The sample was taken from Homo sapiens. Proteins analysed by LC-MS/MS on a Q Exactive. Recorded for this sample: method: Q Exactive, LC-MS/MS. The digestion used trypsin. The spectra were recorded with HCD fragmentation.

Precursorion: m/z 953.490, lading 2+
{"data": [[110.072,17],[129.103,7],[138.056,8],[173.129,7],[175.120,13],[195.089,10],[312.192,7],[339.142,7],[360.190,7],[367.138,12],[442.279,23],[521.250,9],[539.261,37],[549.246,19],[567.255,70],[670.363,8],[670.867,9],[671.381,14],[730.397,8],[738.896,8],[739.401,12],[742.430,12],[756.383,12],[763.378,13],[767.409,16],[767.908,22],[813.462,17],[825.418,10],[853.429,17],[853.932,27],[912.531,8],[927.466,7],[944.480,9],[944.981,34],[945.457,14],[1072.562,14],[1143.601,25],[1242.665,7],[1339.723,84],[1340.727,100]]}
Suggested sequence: SIGN(+0.98)GHPVAC(+57.02)VAATQPVAR
Match confidence: 99%
Mods: deamidation on N4 and carbamidomethylation on C10 | Molecular formula: C80H132N26O26S | Explained intensity: 87% | Protein match: 5-phosphohydroxy-L-lysine phospho-lyase (PHYKPL, Q8IUZ5) | Protein's organism: Homo sapiens | Precursor neutral mass: 1904.965 Da
Explained peaks: 110.072 = immonium H | 173.129 = a2 | 175.120 = y1 | 195.089 = internal GH | 367.138 = internal GN(+0.98)GH | 442.279 = y4 | 539.261 = a6 | 549.246 = b6-H2O | 567.255 = b6 | 670.363 = y13++ | 670.867 = y13++ isotope | 671.381 = y6 | 738.896 = y14++ | 739.401 = y14++ isotope | 742.430 = y7 | 763.378 = b8 | 767.409 = y15++ | 767.908 = y15++ isotope | 813.462 = y8 | 853.429 = y17++ | 853.932 = y17++ isotope | 912.531 = y9 | 944.480 = precursor-H2O++ | 944.981 = precursor-NH3++ | 1072.562 = y10 | 1143.601 = y11 | 1242.665 = y12 | 1339.723 = y13 | 1340.727 = y13 isotope